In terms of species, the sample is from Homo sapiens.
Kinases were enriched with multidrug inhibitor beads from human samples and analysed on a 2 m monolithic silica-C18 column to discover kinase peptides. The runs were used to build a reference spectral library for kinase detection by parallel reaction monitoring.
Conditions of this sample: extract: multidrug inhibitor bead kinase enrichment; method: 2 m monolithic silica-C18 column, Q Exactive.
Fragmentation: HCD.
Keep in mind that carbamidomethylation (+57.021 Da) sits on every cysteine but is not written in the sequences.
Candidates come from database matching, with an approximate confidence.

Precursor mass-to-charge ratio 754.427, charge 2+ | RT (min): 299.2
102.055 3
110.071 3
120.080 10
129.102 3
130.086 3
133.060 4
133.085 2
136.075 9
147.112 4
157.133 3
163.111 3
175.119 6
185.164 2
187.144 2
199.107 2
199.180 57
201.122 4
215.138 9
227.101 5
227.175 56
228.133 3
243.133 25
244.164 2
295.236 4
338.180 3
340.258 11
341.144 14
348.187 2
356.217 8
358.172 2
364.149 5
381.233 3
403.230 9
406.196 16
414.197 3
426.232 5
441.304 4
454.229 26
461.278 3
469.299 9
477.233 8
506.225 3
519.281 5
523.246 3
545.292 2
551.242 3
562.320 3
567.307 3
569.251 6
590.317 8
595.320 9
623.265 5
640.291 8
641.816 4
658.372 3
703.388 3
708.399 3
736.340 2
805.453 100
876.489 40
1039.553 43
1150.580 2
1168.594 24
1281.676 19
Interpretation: LILEYAPLGTVYR (confidence 99%)
Modified residues: none; Calculated mass: 1506.8446 Da; Matched intensity: 74%; Organism: Homo sapiens
Ion assignments: {"102.055": "Imm-E", "136.075": "Imm-Y", "175.119": "y1", "199.180": "a2", "201.122": "int. TV", "215.138": "int. LE-CO", "227.175": "b2", "243.133": "int. LE", "338.180": "y2", "340.258": "b3", "356.217": "int. ILE", "364.149": "int. EYA", "403.230": "y7^2", "406.196": "int. LEY", "441.304": "a4", "469.299": "b4", "477.233": "int. LEYA", "519.281": "int. ILEY", "595.320": "y5", "708.399": "y6", "805.453": "y7", "876.489": "y8", "1039.553": "y9", "1150.580": "y10-H2O", "1168.594": "y10", "1281.676": "y11"}